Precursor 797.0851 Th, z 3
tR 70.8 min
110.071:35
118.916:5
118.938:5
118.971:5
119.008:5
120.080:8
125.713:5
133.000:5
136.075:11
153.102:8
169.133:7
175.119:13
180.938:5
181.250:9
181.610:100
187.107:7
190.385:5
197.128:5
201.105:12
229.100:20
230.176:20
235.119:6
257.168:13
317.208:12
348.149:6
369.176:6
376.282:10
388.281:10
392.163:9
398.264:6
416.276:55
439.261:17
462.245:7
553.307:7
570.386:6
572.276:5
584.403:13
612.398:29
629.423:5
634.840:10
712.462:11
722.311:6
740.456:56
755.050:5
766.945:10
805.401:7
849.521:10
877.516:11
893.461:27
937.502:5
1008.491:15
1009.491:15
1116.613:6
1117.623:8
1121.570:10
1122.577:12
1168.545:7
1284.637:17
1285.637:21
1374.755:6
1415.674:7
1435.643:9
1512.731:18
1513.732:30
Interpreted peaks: {"175.119": "y1 +R", "462.245": "y3 +TW", "893.461": "y7", "1008.491": "y8 +D", "1121.570": "y9 +I", "1284.637": "y10 +Y", "1415.674": "y11 +M", "1512.731": "y12 +P", "317.208": "b1 +[TMT6plex]-S", "416.276": "b2 +V", "612.398": "b4 +PV", "740.456": "b5 +Q", "877.516": "b6 +H", "439.261": "b6++", "553.307": "b8++ +PM", "634.840": "b9++ +Y", "398.264": "b2-H2O", "388.281": "a2", "712.462": "a5", "849.521": "a6", "169.133": "VP-CO internal", "197.128": "VP internal", "201.105": "PM-CO internal", "229.100": "PM internal", "235.119": "HP internal", "392.163": "PMY internal", "110.071": "immonium H", "120.080": "immonium F", "136.075": "immonium Y", "1009.491": "y8 isotope", "1122.577": "y9 isotope", "1285.637": "y10 isotope", "1513.732": "y12 isotope"}
Candidate: [TMT6plex]-SVPVQHPMYIDGQFVTWR
Reliability: 99%
PTMs: a TMT 6/10/11-plex tag on the N-terminus | Calculated mass: 2388.2252 Da | Bond coverage: 12 of 17 | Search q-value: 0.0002 | Protein: Lactaldehyde dehydrogenase (aldA, P25553) | Protein positions: 2-19 | Observed mass: 2388.233 Da | Order not fixed by the main ion series: P3-V4, G12-V15, T16-W17

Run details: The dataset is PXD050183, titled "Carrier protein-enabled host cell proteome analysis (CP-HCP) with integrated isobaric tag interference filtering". Species of origin: Escherichia coli. Sample details: strain: DH5-alpha; material: cell lysate digest; medium: LB broth. Digest: trypsin. Peptides were fragmented with HCD and the spectra were recorded on Orbitrap Fusion.